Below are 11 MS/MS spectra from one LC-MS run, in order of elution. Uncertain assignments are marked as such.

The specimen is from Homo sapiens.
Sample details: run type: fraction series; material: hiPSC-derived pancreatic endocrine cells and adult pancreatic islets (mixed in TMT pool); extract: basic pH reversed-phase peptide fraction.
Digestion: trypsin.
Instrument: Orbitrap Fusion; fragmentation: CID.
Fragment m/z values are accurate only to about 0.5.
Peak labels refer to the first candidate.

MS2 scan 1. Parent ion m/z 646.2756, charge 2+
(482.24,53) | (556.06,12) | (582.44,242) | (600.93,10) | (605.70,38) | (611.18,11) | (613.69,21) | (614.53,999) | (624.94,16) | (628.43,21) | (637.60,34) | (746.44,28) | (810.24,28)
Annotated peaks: y3+ at 482.24 | b5+ at 810.24
Best match: [TMT6plex]-NM[Oxidation]GM[Oxidation]DFC[Carbamidomethyl]R
Match confidence: uncertain, 60%
Precursor neutral mass: 1290.537 Da

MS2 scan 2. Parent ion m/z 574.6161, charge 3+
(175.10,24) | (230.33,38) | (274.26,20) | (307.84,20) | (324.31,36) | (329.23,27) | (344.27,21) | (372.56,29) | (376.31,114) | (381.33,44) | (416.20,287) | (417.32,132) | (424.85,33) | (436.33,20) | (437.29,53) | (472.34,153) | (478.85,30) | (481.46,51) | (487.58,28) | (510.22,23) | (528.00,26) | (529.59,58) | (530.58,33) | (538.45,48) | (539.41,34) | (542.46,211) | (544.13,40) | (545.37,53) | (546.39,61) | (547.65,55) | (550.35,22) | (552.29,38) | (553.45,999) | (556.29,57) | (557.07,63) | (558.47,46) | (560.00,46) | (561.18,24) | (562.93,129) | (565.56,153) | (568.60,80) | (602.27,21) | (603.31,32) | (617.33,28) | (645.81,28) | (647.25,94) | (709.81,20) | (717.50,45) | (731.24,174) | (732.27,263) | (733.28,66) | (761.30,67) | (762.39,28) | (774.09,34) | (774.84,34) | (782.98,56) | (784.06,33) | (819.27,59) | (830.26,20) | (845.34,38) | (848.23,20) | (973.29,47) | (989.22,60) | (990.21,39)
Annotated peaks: y1+ at 175.10 | a2+ at 376.31 | b7-H2O++ or y8-H2O++ at 472.34 | y4+ at 550.35 | y5+ or b4+ at 647.25 | b6+ at 848.23
Best match: [TMT6plex]-SSENNSLNPEVM[Oxidation]R
Match confidence: probable, 90%
Modifications: a TMT 6/10/11-plex tag on the N-terminus and oxidation on M12
Molecular formula: C66[13C]4H117N20[15N]O27S
Protein's organism: Homo sapiens
Precursor neutral mass: 1720.826 Da

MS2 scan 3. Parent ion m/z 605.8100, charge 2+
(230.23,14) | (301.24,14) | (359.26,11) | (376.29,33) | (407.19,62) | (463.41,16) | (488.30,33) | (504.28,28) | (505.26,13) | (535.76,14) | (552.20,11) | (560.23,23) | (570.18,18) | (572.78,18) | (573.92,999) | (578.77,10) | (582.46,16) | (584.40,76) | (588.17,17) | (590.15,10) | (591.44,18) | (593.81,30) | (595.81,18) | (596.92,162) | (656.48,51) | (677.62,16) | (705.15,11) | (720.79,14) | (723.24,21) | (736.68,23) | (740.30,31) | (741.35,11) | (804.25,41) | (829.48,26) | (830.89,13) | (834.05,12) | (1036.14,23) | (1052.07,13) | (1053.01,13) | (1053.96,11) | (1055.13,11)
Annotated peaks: y3+ at 407.19 | y4-H2O+ at 504.28 | p-H2O++ at 596.92 | y6-NH3+ at 723.24 | y6+ at 740.30 | y6+ isotope at 741.35 | b6+ at 804.25
Best match: [TMT6plex]-AIGM[Oxidation]ADMTR
Match confidence: probable, 90%
Modifications: a TMT 6/10/11-plex tag on the N-terminus and oxidation on M4
Molecular formula: C46[13C]4H88N13[15N]O16S2
Precursor neutral mass: 1209.605 Da

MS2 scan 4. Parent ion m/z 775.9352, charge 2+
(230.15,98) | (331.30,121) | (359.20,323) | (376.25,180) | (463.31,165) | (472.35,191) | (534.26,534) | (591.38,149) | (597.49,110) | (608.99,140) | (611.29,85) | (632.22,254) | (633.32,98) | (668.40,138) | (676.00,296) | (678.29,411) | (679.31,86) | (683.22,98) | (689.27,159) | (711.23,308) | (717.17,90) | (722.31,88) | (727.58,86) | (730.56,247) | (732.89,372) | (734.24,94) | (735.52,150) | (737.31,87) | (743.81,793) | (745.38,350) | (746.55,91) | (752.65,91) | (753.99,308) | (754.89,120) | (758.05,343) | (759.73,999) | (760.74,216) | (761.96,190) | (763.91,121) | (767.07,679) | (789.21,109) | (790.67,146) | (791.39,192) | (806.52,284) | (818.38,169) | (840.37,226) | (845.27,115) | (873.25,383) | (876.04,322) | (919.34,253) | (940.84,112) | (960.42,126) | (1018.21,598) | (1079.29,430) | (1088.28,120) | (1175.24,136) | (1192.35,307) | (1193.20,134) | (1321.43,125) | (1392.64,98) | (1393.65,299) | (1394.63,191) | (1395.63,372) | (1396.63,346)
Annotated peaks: b1+ at 359.20 | y1+ at 376.25 | y2+ at 463.31 | b2+ at 472.35 | y3+ at 591.38 | b3+ at 632.22 | b3+ isotope at 633.32 | y4+ at 678.29 | y4+ isotope at 679.31 | b4+ at 745.38 | b4+ isotope at 746.55 | p-H2O++ at 767.07 | y5+ at 806.52 | b5+ at 873.25 | y6+ at 919.34 | b6+ at 960.42 | y7+ at 1079.29 | b7+ at 1088.28 | y8+ at 1192.35 | y8+ isotope at 1193.20
Best match: [TMT6plex]-EIC[Carbamidomethyl]LQSQSK[TMT6plex]
Match confidence: secure, 99%
Modifications: a TMT 6/10/11-plex tag on the N-terminus, carbamidomethylation on C3 and a TMT 6/10/11-plex tag on K9
Molecular formula: C60[13C]8H117N15[15N]2O21S
Protein's organism: Homo sapiens
Precursor neutral mass: 1549.856 Da

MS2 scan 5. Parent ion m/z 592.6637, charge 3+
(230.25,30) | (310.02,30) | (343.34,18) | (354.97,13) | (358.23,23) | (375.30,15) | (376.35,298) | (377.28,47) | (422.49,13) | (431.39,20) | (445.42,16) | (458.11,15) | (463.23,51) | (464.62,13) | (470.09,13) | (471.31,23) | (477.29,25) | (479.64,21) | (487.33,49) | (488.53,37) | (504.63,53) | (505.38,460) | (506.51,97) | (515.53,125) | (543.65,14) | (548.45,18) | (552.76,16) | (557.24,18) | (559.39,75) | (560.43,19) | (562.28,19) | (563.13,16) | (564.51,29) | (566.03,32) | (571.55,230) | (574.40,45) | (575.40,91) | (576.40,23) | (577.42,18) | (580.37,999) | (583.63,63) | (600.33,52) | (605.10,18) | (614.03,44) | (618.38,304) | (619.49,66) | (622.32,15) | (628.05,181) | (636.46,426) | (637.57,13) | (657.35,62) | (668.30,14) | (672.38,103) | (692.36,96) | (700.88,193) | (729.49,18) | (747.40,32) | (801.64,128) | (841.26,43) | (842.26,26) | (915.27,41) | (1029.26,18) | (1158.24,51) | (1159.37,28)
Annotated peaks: y3++ at 310.02 | y1-H2O+ at 358.23 | y1+ at 376.35 | y1+ isotope at 377.28 | y2-H2O+ at 487.33 | y2+ at 505.38 | y2+ isotope at 506.51 | b7++ at 515.53 | b3+ at 559.39 | b3+ isotope at 560.43 | y3+ at 618.38 | y3+ isotope at 619.49 | b9++ at 636.46 | b4+ at 672.38 | y4+ at 747.40 | b5+ at 801.64
Best match: [TMT6plex]-ETVLENNELEK[TMT6plex]
Match confidence: secure, 99%
Modifications: a TMT 6/10/11-plex tag on the N-terminus and a TMT 6/10/11-plex tag on K11
Molecular formula: C71[13C]8H132N16[15N]2O27
Protein's organism: Homo sapiens
Precursor neutral mass: 1774.969 Da

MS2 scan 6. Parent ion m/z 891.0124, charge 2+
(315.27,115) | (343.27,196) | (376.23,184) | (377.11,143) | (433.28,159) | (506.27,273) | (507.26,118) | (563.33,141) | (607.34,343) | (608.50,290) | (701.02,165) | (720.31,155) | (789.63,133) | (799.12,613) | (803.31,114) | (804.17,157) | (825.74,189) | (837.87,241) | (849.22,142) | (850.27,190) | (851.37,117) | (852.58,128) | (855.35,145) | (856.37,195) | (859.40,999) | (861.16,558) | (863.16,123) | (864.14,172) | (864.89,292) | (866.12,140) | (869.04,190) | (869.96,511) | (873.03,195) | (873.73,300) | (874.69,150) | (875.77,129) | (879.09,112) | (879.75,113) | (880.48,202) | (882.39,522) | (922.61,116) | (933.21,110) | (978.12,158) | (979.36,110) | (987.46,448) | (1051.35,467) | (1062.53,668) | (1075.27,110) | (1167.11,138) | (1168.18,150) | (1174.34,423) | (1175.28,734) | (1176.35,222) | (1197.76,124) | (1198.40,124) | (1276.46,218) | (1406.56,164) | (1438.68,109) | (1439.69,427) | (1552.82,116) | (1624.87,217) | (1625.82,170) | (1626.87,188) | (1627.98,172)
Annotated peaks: a1+ at 315.27 | b1+ at 343.27 | y1+ at 376.23 | y2+ at 433.28 | b2+ at 506.27 | b2+ isotope at 507.26 | b3+ at 607.34 | y5+ at 720.31 | b5+ at 803.31 | y6+ at 849.22 | p-H2O++ at 882.39 | y9+ at 1174.34 | y11+ at 1438.68
Best match: [TMT6plex]-IYTPVEESSIGK[TMT6plex]
Match confidence: probable, 90%
Modifications: a TMT 6/10/11-plex tag on the N-terminus and a TMT 6/10/11-plex tag on K12
Molecular formula: C75[13C]8H135N15[15N]2O25
Protein's organism: Homo sapiens
Precursor neutral mass: 1780.010 Da

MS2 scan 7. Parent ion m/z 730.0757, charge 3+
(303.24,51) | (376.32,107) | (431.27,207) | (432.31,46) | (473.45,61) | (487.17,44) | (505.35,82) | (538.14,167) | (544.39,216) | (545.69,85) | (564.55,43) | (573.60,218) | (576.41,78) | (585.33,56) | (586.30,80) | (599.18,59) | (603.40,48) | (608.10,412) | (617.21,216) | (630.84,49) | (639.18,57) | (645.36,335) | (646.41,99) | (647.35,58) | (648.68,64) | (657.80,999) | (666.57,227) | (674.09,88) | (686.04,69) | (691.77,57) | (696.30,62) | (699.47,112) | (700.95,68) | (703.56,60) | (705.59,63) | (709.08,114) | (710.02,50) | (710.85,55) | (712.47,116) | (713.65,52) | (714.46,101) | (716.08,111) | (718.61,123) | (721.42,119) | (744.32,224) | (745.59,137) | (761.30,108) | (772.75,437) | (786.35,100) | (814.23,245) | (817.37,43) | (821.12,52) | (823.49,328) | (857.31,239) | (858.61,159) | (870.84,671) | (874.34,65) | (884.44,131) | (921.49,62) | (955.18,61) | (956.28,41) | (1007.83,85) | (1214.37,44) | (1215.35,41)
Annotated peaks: y2+ at 303.24 | y3+ at 431.27 | y3+ isotope at 432.31 | b9++ at 538.14 | y4+ at 544.39 | b10++ at 573.60 | b11-H2O++ at 608.10 | b11++ at 617.21 | y5+ at 645.36 | y5+ isotope at 646.41 | b12++ at 666.57 | y6+ at 744.32 | b14++ at 772.75 | b7+ at 817.37 | y7+ at 857.31 | b16-H2O++ at 870.84 | b18++ at 1007.83
Best match: [TMT6plex]-VVGSSGTQEASVLVTIQQR
Match confidence: probable, 90%
Modifications: a TMT 6/10/11-plex tag on the N-terminus
Molecular formula: C90[13C]4H163N26[15N]O32
Protein's organism: Homo sapiens
Precursor neutral mass: 2187.205 Da

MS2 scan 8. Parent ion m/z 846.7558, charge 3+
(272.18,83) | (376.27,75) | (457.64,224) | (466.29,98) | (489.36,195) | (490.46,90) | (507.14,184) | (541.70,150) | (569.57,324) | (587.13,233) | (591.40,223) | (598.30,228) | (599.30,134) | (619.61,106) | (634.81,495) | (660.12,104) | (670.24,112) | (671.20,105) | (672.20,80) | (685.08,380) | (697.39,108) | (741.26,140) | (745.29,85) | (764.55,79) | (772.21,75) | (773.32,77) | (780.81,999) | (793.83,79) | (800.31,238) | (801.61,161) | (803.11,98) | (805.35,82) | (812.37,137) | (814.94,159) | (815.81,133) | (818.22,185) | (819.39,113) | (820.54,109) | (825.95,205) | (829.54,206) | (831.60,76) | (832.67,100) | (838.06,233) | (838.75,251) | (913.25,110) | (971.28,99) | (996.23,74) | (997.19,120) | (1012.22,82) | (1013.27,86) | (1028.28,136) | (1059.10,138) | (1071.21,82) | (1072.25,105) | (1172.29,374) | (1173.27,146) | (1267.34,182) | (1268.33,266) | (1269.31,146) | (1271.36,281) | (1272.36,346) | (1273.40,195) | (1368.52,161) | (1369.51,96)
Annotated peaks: y2+ or b3++ at 272.18 | y5+ at 598.30 | b10++ at 685.08 | y6+ at 745.29 | a5+ at 772.21 | b5+ at 800.31 | b6+ at 913.25 | b15++ at 971.28 | b7+ at 1012.22 | b8+ at 1172.29 | b8+ isotope at 1173.27 | y11+ at 1267.34 | b9+ at 1271.36 | b10+ at 1368.52 | b10+ isotope at 1369.51
Best match: [TMT6plex]-SPEEQLVC[Carbamidomethyl]VPPQEAFPNDPR
Match confidence: probable, 90%
Modifications: a TMT 6/10/11-plex tag on the N-terminus and carbamidomethylation on C8
Molecular formula: C108[13C]4H173N28[15N]O36S
Protein's organism: Homo sapiens
Precursor neutral mass: 2537.246 Da

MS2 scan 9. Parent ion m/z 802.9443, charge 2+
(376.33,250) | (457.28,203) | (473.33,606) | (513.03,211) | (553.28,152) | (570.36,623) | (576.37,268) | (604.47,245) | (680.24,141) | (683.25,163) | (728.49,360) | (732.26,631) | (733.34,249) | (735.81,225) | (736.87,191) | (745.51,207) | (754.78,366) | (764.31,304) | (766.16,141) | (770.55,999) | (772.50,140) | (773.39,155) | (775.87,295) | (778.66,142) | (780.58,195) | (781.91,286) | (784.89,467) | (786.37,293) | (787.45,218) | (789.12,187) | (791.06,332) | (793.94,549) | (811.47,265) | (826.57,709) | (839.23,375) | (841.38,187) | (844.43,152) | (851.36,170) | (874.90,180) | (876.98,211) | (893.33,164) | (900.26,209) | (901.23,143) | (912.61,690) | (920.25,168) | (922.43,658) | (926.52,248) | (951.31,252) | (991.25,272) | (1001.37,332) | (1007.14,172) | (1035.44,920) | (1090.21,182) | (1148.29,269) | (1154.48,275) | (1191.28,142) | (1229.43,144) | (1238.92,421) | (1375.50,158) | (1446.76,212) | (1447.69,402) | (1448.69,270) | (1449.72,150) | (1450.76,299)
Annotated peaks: b3+ at 457.28 | y5+ at 473.33 | y6-NH3+ at 553.28 | y6+ at 570.36 | a4+ at 576.37 | b4+ at 604.47 | y7+ at 683.25 | b5+ at 764.31 | p-H2O++ at 793.94 | y9+ at 841.38 | b6+ at 851.36 | b7+ at 922.43 | y10+ at 1001.37 | b8+ at 1035.44
Best match: [TMT6plex]-GGLFC[Carbamidomethyl]SALPGAGLR
Match confidence: secure, 99%
Modifications: a TMT 6/10/11-plex tag on the N-terminus and carbamidomethylation on C5
Molecular formula: C68[13C]4H118N19[15N]O19S
Protein's organism: Homo sapiens
Precursor neutral mass: 1603.874 Da

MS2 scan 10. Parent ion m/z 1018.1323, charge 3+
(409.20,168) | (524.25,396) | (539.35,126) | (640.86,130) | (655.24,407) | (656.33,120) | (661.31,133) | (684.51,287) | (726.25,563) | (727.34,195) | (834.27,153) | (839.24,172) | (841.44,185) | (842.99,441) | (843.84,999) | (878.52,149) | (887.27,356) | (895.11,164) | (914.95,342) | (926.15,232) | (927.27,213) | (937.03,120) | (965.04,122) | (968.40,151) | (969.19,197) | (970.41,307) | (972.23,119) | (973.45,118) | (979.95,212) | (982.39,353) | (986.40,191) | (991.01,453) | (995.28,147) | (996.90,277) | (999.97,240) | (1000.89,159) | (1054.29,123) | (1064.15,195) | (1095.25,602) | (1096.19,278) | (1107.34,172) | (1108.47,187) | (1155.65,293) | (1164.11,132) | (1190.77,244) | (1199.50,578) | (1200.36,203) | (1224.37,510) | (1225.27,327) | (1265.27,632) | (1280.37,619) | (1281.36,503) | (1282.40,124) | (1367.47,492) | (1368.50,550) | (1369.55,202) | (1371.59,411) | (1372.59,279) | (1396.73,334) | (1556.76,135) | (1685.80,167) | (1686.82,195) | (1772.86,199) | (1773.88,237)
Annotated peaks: y3+ at 409.20 | y4+ at 524.25 | y11++ at 640.86 | y5+ at 655.24 | y5+ isotope at 656.33 | b4+ at 661.31 | y12++ at 684.51 | y6+ at 726.25 | y6+ isotope at 727.34 | b13-H2O++ at 834.27 | y7+ at 839.24 | y15++ at 841.44 | b13++ at 843.84 | b14++ at 887.27 | y16++ at 914.95 | b7+ at 982.39 | b16-H2O++ at 991.01 | b16++ at 999.97 | y9+ at 1054.29 | b17++ at 1064.15 | b8+ at 1095.25 | b8+ isotope at 1096.19 | b18++ at 1107.34 | b19++ at 1164.11 | b20-H2O++ at 1190.77 | b20++ at 1199.50 | b9+ at 1224.37 | b9+ isotope at 1225.27 | b21++ at 1265.27 | y11+ at 1280.37 | y11+ isotope at 1281.36 | y12+ at 1367.47 | y24++ at 1368.50 | b10+ at 1371.59 | b10+ isotope at 1372.59 | b12+ at 1556.76 | b13+ at 1685.80 | b13+ isotope at 1686.82 | b14+ at 1772.86 | b14+ isotope at 1773.88
Best match: [TMT6plex]-SEQSSM[Oxidation]SIEFGQESPEQSLAMDFSR
Match confidence: secure, 99%
Modifications: a TMT 6/10/11-plex tag on the N-terminus and oxidation on M6
Molecular formula: C124[13C]4H199N32[15N]O49S2
Protein's organism: Homo sapiens
Precursor neutral mass: 3051.375 Da

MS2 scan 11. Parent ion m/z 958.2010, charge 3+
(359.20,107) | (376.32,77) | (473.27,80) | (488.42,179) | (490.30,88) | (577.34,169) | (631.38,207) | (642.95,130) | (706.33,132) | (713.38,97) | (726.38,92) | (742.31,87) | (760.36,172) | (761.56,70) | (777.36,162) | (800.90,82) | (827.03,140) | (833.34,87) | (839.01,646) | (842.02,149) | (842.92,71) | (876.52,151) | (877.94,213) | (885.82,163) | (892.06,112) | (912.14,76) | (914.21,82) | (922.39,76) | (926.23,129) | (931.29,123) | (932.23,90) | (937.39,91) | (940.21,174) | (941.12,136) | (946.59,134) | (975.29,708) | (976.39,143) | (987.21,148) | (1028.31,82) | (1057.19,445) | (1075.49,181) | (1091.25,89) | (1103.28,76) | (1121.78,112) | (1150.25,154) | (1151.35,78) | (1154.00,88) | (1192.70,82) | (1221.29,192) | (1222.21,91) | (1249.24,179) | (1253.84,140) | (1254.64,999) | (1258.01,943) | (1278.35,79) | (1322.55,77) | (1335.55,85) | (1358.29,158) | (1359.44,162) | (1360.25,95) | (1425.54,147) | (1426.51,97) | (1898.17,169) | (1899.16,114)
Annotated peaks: b1+ at 359.20 | y1+ at 376.32 | y4+ at 631.38 | y5+ at 760.36 | y5+ isotope at 761.56 | b10++ at 777.36 | y19+++ at 839.01 | b11++ at 842.02 | b13-H2O++ at 926.23 | b15++ at 1057.19 | y15++ at 1075.49 | b16++ at 1121.78 | y19++ at 1258.01
Best match: [TMT6plex]-EPPGLIFNK[TMT6plex]VEVSEDEPASK[TMT6plex]
Match confidence: probable, 90%
Modifications: a TMT 6/10/11-plex tag on the N-terminus, a TMT 6/10/11-plex tag on K9 and a TMT 6/10/11-plex tag on K20
Molecular formula: C121[13C]12H213N26[15N]3O40
Protein's organism: Homo sapiens
Precursor neutral mass: 2871.581 Da